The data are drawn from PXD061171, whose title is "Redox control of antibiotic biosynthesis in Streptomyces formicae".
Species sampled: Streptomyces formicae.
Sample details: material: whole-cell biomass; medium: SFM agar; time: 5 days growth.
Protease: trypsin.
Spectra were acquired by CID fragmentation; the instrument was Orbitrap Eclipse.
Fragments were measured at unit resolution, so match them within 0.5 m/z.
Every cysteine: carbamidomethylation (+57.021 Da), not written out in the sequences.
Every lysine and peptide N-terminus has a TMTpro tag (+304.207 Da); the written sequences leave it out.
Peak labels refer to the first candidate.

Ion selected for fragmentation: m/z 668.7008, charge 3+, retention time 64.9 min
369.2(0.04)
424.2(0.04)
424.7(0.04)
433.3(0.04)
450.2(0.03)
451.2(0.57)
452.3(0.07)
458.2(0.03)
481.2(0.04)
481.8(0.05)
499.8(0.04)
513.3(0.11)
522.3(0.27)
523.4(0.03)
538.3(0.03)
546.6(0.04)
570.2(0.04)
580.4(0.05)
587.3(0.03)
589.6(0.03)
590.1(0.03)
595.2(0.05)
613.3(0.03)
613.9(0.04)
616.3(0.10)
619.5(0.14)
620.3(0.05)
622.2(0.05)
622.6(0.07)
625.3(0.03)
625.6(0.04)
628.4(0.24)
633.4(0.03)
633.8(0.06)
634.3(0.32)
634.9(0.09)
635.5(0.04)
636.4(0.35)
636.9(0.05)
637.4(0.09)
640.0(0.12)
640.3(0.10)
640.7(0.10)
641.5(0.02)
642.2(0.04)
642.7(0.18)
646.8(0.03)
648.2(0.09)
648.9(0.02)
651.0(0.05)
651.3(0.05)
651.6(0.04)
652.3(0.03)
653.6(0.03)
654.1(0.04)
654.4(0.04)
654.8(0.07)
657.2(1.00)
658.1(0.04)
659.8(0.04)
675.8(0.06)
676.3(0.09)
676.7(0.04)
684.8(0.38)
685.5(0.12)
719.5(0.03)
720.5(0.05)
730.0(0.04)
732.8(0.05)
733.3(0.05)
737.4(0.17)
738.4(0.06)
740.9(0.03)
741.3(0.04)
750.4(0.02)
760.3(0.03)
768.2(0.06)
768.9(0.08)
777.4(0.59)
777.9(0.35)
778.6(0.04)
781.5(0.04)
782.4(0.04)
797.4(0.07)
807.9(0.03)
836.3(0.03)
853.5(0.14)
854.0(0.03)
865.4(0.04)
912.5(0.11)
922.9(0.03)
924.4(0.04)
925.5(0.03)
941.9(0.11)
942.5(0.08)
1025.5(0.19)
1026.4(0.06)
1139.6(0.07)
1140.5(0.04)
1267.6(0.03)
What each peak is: y1 at 451.2, y1 isotope at 452.3, b6²⁺ at 513.3, y2 at 522.3, y2 isotope at 523.4, b8²⁺ at 634.3, y3 at 636.4, b9²⁺ at 684.8, y4 at 737.4, y4 isotope at 738.4, b11²⁺ at 777.4, b4 at 797.4, b5 at 912.5, b6 at 1025.5, b6 isotope at 1026.4, b7 at 1139.6, b7 isotope at 1140.5, b8 at 1267.6
Proposed sequence: SYEIDLNQTNAK 0.99
Chemical formula: C75[13C]14H144N18[15N]4O29; Precursor error: -0.7 ppm; Intensity explained: 38%; Backbone bonds with an ion: 8 of 11; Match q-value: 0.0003; Source protein: Histone protein Lsr2 (KY5_3897, A0A291QBT4); Taxon: Streptomyces formicae; Observed mass: 2003.081 Da; Order not fixed by the main ion series: S1-I4